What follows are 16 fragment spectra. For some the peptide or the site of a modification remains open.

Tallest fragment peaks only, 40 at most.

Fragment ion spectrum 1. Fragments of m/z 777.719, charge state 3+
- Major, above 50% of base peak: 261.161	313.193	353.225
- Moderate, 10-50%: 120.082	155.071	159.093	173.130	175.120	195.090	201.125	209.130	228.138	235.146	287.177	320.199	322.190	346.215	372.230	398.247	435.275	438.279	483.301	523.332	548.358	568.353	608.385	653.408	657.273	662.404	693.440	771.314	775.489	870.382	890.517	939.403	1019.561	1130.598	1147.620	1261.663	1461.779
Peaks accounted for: 175.120: y1 | 322.190: y2 | 435.275: y3 | 548.358: y4 | 662.404: y5 | 775.489: y6 | 890.517: y7 | 1019.561: y8 | 1147.620: y9 | 1261.663: y10 | 1461.779: y12 | 195.090: b2 | 657.273: b6 | 771.314: b7 | 870.382: b8 | 1130.598: y9-NH3 | 939.403: b9-H2O | 120.082: Imm-F
Interpretation: GHLDSM(ox)NVSLNQEDLNLLFR, almost certain
Chemical formula: C99H159N29O34S | Source protein: Intermembrane lipid transfer protein VPS13C (VPS13C, Q709C8) | Residues: 1346-1365

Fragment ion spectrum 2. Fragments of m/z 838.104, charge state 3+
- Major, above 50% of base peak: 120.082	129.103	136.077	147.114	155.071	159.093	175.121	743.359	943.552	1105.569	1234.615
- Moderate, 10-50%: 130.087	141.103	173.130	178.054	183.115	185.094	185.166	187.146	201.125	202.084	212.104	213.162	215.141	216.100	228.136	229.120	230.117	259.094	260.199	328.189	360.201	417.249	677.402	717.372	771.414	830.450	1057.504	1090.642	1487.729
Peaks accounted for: 147.114: y1 | 260.199: y2 | 943.552: y9 | 202.084: b2 | 129.103: y1-H2O | 130.087: y1-NH3 | 212.104: GPG internal | 136.077: Imm-Y
Interpretation: SNPGHYLGHLIGHEGPGSLLSELK, about even

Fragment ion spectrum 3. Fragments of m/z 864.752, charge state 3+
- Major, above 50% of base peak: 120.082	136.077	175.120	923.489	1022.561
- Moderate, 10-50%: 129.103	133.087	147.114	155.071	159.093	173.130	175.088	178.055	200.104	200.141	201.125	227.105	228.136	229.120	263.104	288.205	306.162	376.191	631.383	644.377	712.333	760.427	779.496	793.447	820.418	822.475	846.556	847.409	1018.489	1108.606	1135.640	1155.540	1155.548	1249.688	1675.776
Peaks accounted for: 175.120: y1 | 288.205: y2 | 631.383: y5 | 760.427: y6 | 923.489: y7 | 1022.561: y8 | 1135.640: y9 | 1249.688: y10 | 200.104: b2 | 136.077: Imm-Y
Interpretation: QASPETSASPDGSQNLVYETELLR, highly likely
Chemical formula: C109H174N30O43 | Source protein: Golgin subfamily B member 1 (GOLGB1, Q14789) | Residues: 3008-3031

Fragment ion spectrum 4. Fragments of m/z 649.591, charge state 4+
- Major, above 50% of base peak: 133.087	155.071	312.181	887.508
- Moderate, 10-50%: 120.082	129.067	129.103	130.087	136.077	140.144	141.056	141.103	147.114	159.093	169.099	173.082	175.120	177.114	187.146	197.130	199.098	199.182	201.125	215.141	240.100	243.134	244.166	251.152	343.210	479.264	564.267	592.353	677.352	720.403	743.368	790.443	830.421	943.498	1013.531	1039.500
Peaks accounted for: 175.120: y1 | 312.181: y2 | 564.267: y4 | 677.352: y5 | 790.443: y6 | 251.152: b2 | 479.264: b4 | 592.353: b5 | 720.403: b6
Interpretation: HLEVLQQQLLQEQAM(ox)LLHDHR, highly likely
Chemical formula: C112H183N35O34S

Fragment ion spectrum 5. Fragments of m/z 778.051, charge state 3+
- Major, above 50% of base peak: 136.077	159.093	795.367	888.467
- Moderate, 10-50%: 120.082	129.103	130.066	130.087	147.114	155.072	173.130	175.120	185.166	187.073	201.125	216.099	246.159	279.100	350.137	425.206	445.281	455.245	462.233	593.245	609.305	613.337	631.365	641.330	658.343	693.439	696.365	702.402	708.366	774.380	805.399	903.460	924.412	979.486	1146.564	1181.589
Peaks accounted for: 147.114: y1 | 445.281: y4 | 631.365: y5 | 702.402: y6 | 888.467: y8 | 201.125: b2 | 129.103: y1-H2O | 130.087: y1-NH3 | 173.130: a2 | 159.093: Imm-W
Interpretation: LSQNSLASQEEGSLGEAWAQVK, highly likely
Chemical formula: C99H158N28O37 | Source protein: Growth arrest-specific protein 7 (GAS7, O60861) | Residues: 258-279

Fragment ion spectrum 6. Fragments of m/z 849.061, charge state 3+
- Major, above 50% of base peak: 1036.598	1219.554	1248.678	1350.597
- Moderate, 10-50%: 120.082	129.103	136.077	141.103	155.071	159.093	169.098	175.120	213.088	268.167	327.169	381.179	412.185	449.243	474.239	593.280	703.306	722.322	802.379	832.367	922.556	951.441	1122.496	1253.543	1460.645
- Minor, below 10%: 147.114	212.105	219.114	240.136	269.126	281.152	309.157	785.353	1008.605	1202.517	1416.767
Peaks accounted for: 147.114: y1 | 593.280: y5 | 722.322: y6 | 951.441: y8 | 1122.496: y10 | 1219.554: y11 | 703.306: b6 | 802.379: b7 | 129.103: y1-H2O | 832.367: y7-H2O | 1202.517: y11-NH3 | 785.353: b7-NH3 | 240.136: PAA internal | 268.167: VPA internal | 269.126: PGN internal | 309.157: PTQ-H2O internal | 327.169: PTQ internal | 412.185: PAAGD internal | 474.239: PTQF internal | 120.082: Imm-F
Interpretation: DNPTQFVPAAGDIPGNTQESTEEK, highly likely
Chemical formula: C107H165N29O43 | Source protein: Protein phosphatase 1 regulatory subunit 15B (PPP1R15B, Q5SWA1) | Residues: 341-364

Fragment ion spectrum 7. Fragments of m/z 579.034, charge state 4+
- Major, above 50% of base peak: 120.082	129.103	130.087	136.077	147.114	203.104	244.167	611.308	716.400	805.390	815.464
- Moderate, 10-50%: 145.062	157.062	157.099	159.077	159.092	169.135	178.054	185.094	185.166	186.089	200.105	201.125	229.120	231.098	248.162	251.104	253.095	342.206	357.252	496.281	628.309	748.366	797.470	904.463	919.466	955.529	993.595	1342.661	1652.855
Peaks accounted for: 147.114: y1 | 248.162: y2 | 496.281: y4 | 129.103: y1-H2O | 130.087: y1-NH3 | 120.082: Imm-F | 159.092: Imm-W
Interpretation: KLDDMQNIFWC(cam)HKTFTTK, about even

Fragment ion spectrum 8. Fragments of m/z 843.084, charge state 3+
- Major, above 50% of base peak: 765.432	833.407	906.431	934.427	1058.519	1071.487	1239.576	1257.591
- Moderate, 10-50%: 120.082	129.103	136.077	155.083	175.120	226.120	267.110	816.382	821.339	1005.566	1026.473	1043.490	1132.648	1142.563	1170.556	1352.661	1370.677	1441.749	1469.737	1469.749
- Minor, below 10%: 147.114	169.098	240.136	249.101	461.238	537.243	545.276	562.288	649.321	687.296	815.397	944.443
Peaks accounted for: 147.114: y1 | 461.238: y4 | 562.288: y5 | 649.321: y6 | 833.407: y8 | 1058.519: y10 | 821.339: b6 | 934.427: b7 | 1071.487: b8 | 1170.556: b9 | 1257.591: b10 | 1370.677: b11 | 1469.737: b12 | 129.103: y1-H2O | 815.397: y8-H2O | 816.382: y8-NH3 | 944.443: y9-NH3 | 1239.576: b10-H2O | 1352.661: b11-H2O | 906.431: a7 | 1043.490: a8 | 1142.563: a9 | 1441.749: a12 | 226.120: PQ internal | 120.082: Imm-F
Interpretation: RENFC(cam)NIHVSLVPQPSSTGEQK, almost certain
Chemical formula: C107H171N33O36S | Source protein: CTP synthase 1 (CTPS1, P17812) | Residues: 172-193

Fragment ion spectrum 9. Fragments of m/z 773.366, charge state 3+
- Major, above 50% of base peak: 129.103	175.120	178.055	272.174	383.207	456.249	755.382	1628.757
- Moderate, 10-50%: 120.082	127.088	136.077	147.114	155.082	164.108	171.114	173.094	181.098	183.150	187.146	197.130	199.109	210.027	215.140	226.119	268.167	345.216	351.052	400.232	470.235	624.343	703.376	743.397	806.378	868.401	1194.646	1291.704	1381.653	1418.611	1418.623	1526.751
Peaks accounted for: 175.120: y1 | 272.174: y2 | 1418.611: y12 | 400.232: b7 2+ | 868.401: y7-H2O | 120.082: Imm-F
Interpretation: RTPFPTVTSC(cam)AVDQENQDPR, about even

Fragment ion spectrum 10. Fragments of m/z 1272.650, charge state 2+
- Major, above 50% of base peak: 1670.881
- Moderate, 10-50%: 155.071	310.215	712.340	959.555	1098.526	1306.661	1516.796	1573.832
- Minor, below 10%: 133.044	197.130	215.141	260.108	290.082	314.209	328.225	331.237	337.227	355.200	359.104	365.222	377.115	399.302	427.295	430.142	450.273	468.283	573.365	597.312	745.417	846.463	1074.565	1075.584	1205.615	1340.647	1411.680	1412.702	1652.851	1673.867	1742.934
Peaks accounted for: 331.237: y3 | 573.365: y5 | 745.417: y7 | 846.463: y8 | 959.555: y9 | 1074.565: y10 | 1205.615: y11 | 1306.661: y12 | 1516.796: y14 | 1573.832: y15 | 1670.881: y16 | 215.141: b2 | 328.225: b3 | 427.295: b4 | 314.209: y3-NH3 | 1652.851: y16-H2O | 197.130: b2-H2O | 310.215: b3-H2O | 399.302: a4 | 260.108: VC(cam) internal | 290.082: C(cam)E internal | 359.104: C(cam)ES-H2O internal | 365.222: PGPI internal | 377.115: C(cam)ES internal | 597.312: PGPITM internal | 133.044: Imm-C(cam)
Interpretation: LTLVC(cam)ESAPGPITMDLTGDLEALK, almost certain
Chemical formula: C110H186N26O38S2 | Source protein: Rho GDP-dissociation inhibitor 2 (ARHGDIB, P52566) | Residues: 72-95

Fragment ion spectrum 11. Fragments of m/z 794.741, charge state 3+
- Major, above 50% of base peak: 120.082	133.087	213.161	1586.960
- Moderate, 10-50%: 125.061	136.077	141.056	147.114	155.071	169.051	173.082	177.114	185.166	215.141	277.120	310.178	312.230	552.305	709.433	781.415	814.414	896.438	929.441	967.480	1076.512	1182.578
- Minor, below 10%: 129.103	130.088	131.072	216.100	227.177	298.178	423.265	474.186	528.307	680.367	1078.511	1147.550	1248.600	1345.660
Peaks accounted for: 147.114: y1 | 310.178: y2 | 423.265: y3 | 552.305: y4 | 680.367: y5 | 781.415: y6 | 896.438: y7 | 967.480: y8 | 1182.578: y10 | 213.161: b2 | 312.230: b3 | 129.103: y1-H2O | 130.088: y1-NH3 | 1078.511: y9-NH3 | 185.166: a2 | 216.100: SQ internal | 277.120: FE internal | 298.178: PSI internal | 474.186: DTQE internal | 120.082: Imm-F | 136.077: Imm-Y
Interpretation: VLVVDTPSIFESQADTQELYK, almost certain
Chemical formula: C107H168N24O37 | Source protein: GTPase IMAP family member 5 (GIMAP5, Q96F15) | Residues: 78-98

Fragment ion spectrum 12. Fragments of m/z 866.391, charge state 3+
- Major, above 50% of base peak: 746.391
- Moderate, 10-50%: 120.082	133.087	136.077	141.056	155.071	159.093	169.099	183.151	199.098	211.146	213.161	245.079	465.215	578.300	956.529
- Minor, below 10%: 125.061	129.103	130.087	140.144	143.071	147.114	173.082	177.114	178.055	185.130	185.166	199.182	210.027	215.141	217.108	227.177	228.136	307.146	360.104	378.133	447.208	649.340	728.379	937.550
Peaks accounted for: 147.114: y1 | 307.146: y2 | 465.215: y4 | 578.300: y5 | 649.340: y6 | 746.391: y7 | 956.529: y9 | 213.161: b2 | 129.103: y1-H2O | 130.087: y1-NH3 | 447.208: y4-H2O | 728.379: y7-H2O | 185.166: a2 | 169.099: PA internal | 183.151: PL-CO internal | 185.130: LA internal | 211.146: PL internal | 245.079: DE internal | 360.104: DDE internal | 378.133: DFD internal | 120.082: Imm-F
Interpretation: VLATDFDDEFDDEEPLPAIGTC(cam)K, highly likely
Chemical formula: C113H169N25O43S | Source protein: Formin-binding protein 1 (FNBP1, Q96RU3) | Residues: 534-556

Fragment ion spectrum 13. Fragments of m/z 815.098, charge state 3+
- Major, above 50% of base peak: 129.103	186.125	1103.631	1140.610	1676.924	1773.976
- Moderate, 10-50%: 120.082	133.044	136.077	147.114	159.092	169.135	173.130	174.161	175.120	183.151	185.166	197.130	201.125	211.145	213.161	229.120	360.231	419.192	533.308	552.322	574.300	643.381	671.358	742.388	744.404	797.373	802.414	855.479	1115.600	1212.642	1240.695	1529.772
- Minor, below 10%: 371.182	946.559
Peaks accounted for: 175.120: y1 | 1103.631: y11 | 552.322: y11 2+ | 1240.695: y12 | 1676.924: y16 | 1773.976: y17 | 229.120: b2 | 201.125: a2 | 574.300: PPELH internal | 671.358: PPPELH internal | 133.044: Imm-C(cam)
Interpretation: EVC(cam)PLAPPPELHPPAPAPSTIPR, highly likely
Chemical formula: C111H175N29O31S | Source protein: Protein smoothened (SMO, Q99835) | Residues: 681-703

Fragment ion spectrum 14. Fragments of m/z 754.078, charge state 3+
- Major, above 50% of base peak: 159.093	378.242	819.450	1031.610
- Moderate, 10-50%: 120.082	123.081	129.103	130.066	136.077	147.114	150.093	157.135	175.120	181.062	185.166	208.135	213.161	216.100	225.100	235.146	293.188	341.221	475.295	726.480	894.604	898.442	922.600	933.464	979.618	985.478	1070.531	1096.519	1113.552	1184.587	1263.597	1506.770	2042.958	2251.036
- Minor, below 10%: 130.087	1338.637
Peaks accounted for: 175.120: y1 | 898.442: y7 | 985.478: y8 | 1113.552: y9 | 1184.587: y10 | 1338.637: y12 | 726.480: b6 | 922.600: b8 | 979.618: b9 | 1096.519: y9-NH3 | 1263.597: y11-H2O | 894.604: a8 | 120.082: Imm-F
Interpretation: FVRPILPVGPAQSSLEEQHR, highly likely
Chemical formula: C101H162N30O29 | Source protein: PH and SEC7 domain-containing protein 4 (PSD4, Q8NDX1) | Residues: 909-928

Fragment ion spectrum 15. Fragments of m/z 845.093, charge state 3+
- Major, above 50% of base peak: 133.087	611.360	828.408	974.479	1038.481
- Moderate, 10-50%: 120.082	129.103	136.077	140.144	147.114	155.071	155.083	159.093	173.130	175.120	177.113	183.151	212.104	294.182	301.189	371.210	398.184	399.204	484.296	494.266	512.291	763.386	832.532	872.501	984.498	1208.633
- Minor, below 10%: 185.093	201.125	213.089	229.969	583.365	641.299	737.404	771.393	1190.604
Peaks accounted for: 147.114: y1 | 294.182: y2 | 494.266: y4 | 641.299: y5 | 1038.481: y8 | 984.498: b10 | 763.386: y6-CH4SO | 974.479: y8-CH4SO | 129.103: a2 | 398.184: PNW internal | 399.204: PGPF internal | 512.291: PGPFL internal | 611.360: PGPFLV internal | 120.082: Imm-F | 159.093: Imm-W
Interpretation: GVPGPFLVC(cam)GPLSTLPNWM(ox)AEFK, highly likely
Chemical formula: C118H177N27O31S2 | Source protein: Lymphoid-specific helicase (HELLS, Q9NRZ9) | Residues: 269-291

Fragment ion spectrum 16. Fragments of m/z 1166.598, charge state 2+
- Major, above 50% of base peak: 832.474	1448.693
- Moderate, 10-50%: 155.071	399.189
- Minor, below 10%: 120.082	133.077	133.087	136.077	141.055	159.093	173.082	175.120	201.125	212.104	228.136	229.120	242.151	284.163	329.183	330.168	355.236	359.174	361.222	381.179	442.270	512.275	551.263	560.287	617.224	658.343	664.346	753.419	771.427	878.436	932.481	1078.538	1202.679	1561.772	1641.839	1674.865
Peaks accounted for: 175.120: y1 | 361.222: y3 | 832.474: y7 | 1078.538: y9 | 1448.693: y13 | 1561.772: y14 | 1674.865: y15 | 229.120: b2 | 330.168: b3 | 658.343: b6 | 771.427: b7 | 399.189: b4-H2O | 512.275: b5-H2O | 753.419: b7-H2O | 201.125: a2 | 212.104: PN internal | 242.151: IQ internal | 329.183: SIQ internal | 355.236: IQL internal | 359.174: PNF internal | 442.270: SIQL internal | 617.224: PSGEMD internal | 120.082: Imm-F
Interpretation: DLTSIQLLPSGEMDPNFISVR, highly likely
Chemical formula: C102H166N26O34S | Source protein: Rab3 GTPase-activating protein non-catalytic subunit (RAB3GAP2, Q9H2M9) | Residues: 1193-1213

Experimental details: Derived from Homo sapiens. Protease for the digest: trypsin. Acquired on Q Exactive. Note that fragments of known charge are reported as if singly charged.